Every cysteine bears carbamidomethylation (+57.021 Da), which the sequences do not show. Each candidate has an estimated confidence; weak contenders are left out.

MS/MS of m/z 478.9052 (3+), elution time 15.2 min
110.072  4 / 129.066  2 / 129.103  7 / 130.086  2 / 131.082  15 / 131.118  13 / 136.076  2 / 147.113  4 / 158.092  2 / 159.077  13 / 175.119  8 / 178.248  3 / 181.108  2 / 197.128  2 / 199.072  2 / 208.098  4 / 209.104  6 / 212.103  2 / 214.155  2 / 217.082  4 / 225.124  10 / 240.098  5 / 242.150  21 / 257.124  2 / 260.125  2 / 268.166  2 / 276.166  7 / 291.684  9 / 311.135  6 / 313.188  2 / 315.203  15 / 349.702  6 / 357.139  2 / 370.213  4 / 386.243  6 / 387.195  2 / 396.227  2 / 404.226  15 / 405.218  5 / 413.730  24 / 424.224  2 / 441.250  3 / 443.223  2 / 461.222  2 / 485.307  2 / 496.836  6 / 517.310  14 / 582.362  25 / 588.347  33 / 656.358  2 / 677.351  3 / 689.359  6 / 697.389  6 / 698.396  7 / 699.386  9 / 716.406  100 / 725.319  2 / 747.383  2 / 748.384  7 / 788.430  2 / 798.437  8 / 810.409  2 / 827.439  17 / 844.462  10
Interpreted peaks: 131.082 a2, 158.092 y1-17, 159.077 b2, 175.119 y1, 689.359 y6, 788.430 y7
Ranking:
* GTGNVM(ox)AVGEEAKR (90%)
Modifications: oxidation on M6 | Share of listed intensity explained: 9% | Cleavages seen: 4 of 13

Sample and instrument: Source species: Moorella thermoacetica ATCC 39073. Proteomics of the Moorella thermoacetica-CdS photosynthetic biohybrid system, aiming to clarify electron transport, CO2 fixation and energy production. Sample conditions: strain: ATCC 39073. For digestion, trypsin was used. Spectra from Orbitrap Fusion Lumos, fragmentation method HCD.